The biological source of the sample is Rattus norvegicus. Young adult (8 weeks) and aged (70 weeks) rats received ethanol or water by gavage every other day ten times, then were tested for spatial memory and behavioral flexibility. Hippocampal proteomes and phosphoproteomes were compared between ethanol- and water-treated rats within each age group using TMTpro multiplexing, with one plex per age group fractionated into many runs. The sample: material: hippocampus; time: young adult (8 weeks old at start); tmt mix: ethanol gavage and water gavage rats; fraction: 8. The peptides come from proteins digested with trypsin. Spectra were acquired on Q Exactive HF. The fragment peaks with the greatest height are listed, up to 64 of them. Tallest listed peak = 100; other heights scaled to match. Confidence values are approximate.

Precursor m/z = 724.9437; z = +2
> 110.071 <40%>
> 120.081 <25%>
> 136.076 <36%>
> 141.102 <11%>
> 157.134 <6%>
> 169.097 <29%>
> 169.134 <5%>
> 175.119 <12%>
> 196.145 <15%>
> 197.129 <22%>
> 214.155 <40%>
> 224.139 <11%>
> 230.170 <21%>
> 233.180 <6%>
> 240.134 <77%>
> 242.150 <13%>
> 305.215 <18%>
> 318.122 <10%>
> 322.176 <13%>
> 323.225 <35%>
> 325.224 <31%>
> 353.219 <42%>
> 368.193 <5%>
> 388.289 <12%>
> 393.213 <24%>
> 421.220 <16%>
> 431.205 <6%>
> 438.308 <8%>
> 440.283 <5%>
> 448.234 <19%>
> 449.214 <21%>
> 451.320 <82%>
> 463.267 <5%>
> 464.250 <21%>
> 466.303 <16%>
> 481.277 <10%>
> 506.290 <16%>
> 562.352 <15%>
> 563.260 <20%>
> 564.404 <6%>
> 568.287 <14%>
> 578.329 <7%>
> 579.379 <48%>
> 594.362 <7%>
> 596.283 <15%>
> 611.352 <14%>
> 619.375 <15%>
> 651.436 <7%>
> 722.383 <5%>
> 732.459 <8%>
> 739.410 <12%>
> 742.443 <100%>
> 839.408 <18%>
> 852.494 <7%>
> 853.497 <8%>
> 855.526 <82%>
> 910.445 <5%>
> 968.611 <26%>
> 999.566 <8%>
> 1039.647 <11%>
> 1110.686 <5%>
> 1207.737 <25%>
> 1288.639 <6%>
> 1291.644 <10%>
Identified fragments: 451.320 -> y1, 579.379 -> y2, 742.443 -> y3, 855.526 -> y4, 968.611 -> y5, 1039.647 -> y6, 1110.686 -> y7, 1207.737 -> y8, 242.150 -> b2, 481.277 -> b5, 594.362 -> b6, 562.352 -> y2-NH3, 224.139 -> b2-H2O, 322.176 -> b3-NH3, 393.213 -> b4-NH3, 463.267 -> b5-H2O, 464.250 -> b5-NH3, 852.494 -> b8-H2O, 214.155 -> a2, 141.102 -> PA-CO internal, 169.097 -> PA internal, 240.134 -> PAA internal, 353.219 -> LPAA internal, 466.303 -> PAAIL internal, 136.076 -> immonium Y, 305.215 -> whole tag
Ranking:
- QLPAAILYQK(tmtpro) | confident, 99%
PTMs: a TMTpro tag on K10 | Formula: C62[13C]7H114N14[15N]2O17 | Mass error: +0.3 ppm | Share of listed intensity explained: 60% | Bonds covered: 8 of 9 | Protein match: Protein piccolo (Pclo, Q9JKS6) | Protein positions: 4124-4133 | Measured neutral mass: 1447.873 Da | Order not fixed by the main ion series: Q1-L2